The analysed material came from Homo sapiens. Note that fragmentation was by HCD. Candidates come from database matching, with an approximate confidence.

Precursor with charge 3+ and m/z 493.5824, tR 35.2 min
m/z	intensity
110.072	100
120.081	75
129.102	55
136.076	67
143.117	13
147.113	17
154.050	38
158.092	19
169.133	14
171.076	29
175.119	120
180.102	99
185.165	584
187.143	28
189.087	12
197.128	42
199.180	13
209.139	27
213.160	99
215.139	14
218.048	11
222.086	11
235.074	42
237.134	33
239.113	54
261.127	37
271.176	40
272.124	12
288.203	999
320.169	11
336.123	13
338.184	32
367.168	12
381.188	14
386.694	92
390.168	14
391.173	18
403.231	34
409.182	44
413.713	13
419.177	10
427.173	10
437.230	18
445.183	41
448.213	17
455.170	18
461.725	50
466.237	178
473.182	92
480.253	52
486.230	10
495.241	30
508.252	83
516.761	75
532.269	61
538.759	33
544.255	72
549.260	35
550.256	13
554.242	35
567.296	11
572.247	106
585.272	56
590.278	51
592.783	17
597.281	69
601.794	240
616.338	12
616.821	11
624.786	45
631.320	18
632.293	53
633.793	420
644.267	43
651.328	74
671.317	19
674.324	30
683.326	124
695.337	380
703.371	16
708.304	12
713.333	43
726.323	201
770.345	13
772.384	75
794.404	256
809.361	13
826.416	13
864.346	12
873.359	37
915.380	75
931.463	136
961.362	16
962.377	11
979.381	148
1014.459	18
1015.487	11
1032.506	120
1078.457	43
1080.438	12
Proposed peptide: LVSM(+15.99)THVYEDLR (confidence 99%)
Calculated mass: 1477.7235 Da
Error: +1.3 ppm
Matched intensity: 66%
From protein: E3 ubiquitin-protein ligase ZNRF4 (ZNRF4, Q8WWF5)
Neutral mass: 1477.725 Da
Residues whose order the peaks leave open: none
Peak annotations: immonium H at 110.072, immonium Y at 136.076, y1-NH3 at 158.092, y1 at 175.119, a2 at 185.165, HV-CO internal at 209.139, b2 at 213.160, SM(+15.99) internal at 235.074, HV internal at 237.134, TH internal at 239.113, y2-NH3 at 271.176, y2 at 288.203, SM(+15.99)T internal at 336.123, THV internal at 338.184, y3 at 403.231, y7 2+ at 466.237, SM(+15.99)TH internal at 473.182, y8 2+ at 516.761, y4 at 532.269, b9 2+ at 538.759, y9 2+ at 590.278, y10-CH4SO 2+ at 601.794, y10-H2O 2+ at 624.786, y10 2+ at 633.793, y11-CH4SO 2+ at 651.328, y11-H2O 2+ at 674.324, y11 2+ at 683.326, y5 at 695.337, y6 at 794.404, y7 at 931.463, y8-NH3 at 1015.487, y8 at 1032.506